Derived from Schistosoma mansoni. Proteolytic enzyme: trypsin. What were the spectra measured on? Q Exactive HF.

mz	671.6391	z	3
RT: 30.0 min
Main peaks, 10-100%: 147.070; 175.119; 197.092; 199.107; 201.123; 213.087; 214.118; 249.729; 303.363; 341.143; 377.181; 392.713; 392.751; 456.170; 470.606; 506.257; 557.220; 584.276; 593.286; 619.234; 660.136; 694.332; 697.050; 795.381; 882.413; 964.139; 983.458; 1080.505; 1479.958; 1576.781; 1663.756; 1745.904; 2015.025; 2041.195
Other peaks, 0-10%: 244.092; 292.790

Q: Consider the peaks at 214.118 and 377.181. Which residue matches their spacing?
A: Delta = 163.063; match: tyrosine (Y) (residue mass 163.063).

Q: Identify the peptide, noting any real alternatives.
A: VNYPDQDTPTSTTSGSQSK (0.99)

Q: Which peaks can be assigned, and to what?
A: 197.09 is b2-NH3+ | 199.11 is int. TP | 213.09 is int. PD | 214.12 is b2+ | 244.09 is int. DQ | 341.14 is int. PDQ | 377.18 is b3+ | 456.17 is int. PDQD | 506.26 is y5+ | 557.22 is int. PDQDT | 593.29 is y6+ | 694.33 is y7+ | 795.38 is y8+ | 882.41 is y9+ | 983.46 is y10+ | 1080.51 is y11+

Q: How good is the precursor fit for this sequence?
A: Computed m/z 671.6396, giving -0.8 ppm error.

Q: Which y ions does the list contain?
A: y5, y6, y7, y8, y9, y10 and y11.